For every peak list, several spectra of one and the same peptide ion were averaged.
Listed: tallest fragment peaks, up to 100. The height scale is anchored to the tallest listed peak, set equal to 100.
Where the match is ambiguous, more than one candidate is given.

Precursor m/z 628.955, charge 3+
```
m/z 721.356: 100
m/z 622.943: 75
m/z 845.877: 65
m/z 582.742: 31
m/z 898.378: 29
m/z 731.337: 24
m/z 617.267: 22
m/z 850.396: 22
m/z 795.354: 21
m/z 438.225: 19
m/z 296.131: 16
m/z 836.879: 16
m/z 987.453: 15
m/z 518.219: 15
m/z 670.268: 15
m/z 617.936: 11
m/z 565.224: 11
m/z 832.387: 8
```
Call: GHTETGSIDHEPWSFGK 90%
Modified residues: none
Elemental formula: C83H117N23O28
Calculated mass: 1883.8438 Da
Matched intensity: 89%
Bond coverage: 7 of 16
Residues whose order the peaks leave open: G1-H2, E4-S7, I8-D9, P12-W13, S14-K17
Peaks accounted for: b_3 (296.131), y_4 (438.225), b_10^2 (518.219), b_6-18 (565.224), b_11^2 (582.742), prec-18^3 (622.943), b_7 (670.268), y_6 (721.356), y_14^2 (795.354), y_7-18 (832.387), y_15-18^2 (836.879), y_15^2 (845.877), y_7 (850.396), b_9 (898.378), y_8 (987.453)

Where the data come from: In terms of species, the sample is from Zea mays. Fragmentation | CID.